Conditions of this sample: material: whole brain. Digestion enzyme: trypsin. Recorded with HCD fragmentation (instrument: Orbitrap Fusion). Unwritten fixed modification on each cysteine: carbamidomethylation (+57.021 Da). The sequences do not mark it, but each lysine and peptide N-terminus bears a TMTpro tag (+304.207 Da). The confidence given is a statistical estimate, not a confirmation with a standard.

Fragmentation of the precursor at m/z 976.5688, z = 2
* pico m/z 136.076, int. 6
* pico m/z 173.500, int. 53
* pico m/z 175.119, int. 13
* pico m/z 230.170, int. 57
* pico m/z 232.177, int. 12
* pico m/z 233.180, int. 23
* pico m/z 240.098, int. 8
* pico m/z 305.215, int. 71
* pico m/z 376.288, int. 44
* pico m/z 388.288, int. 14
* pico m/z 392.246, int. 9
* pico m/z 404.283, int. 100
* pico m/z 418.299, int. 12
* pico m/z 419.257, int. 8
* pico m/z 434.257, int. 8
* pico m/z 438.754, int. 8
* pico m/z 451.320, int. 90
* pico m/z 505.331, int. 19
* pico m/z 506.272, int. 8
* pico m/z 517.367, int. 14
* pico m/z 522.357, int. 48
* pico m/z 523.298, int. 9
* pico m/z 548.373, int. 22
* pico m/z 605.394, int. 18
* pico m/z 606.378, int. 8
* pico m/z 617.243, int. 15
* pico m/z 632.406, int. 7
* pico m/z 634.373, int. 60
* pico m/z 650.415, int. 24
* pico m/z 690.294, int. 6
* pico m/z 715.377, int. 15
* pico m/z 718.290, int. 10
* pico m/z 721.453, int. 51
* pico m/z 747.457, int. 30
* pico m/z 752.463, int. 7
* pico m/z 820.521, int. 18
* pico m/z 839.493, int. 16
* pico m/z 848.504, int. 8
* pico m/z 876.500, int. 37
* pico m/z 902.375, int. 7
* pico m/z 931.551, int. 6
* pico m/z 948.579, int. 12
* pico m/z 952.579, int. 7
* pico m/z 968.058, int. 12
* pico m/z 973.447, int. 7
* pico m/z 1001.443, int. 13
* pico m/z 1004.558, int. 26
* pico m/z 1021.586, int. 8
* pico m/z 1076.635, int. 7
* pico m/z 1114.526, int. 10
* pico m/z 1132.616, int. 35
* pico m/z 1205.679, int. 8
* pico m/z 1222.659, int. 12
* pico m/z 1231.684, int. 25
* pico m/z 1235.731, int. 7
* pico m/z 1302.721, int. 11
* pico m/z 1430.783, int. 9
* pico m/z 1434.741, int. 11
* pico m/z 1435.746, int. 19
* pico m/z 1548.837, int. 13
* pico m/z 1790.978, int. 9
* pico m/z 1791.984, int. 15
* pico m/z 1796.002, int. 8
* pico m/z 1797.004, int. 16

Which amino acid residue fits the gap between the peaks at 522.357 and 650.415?
The match is glutamine (Q): gap 128.058, residue mass 128.059.

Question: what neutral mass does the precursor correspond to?
1951.123 Da, i.e. (m/z − 1.00728) × 2.

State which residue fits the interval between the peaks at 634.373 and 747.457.
They sit 113.084 apart, and that matches leucine or isoleucine (L/I) (residue mass 113.084).

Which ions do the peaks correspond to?
451.320 y1+; 522.357 y2+; 650.415 y3+; 721.453 y4+; 820.521 y5+; 948.579 y6+; 1076.635 y7+; 1205.679 y8+; 404.283 b1+; 505.331 b2+; 634.373 b3+; 747.457 b4+; 876.500 b5+; 1004.558 b6+; 1132.616 b7+; 1231.684 b8+; 1302.721 b9+; 1430.783 b10+; 632.406 y3-H2O+; 931.551 y6-NH3+; 376.288 a1+; 606.378 a3+; 848.504 a5+; 968.058 parent-NH3++; 305.215 tag ion

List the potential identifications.
VTELEQQVAQAK, probability 99%

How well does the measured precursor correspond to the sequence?
The error is -0.3 ppm relative to the theoretical m/z of 976.5690.

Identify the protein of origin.
SH3 domain-binding protein 5 (Sh3bp5l, A0A8I6B595), residues 243 to 254 (not unique: other genes encoding it, 1).

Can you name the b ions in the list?
b1, b2, b3, b4, b5, b6, b7, b8, b9 and b10.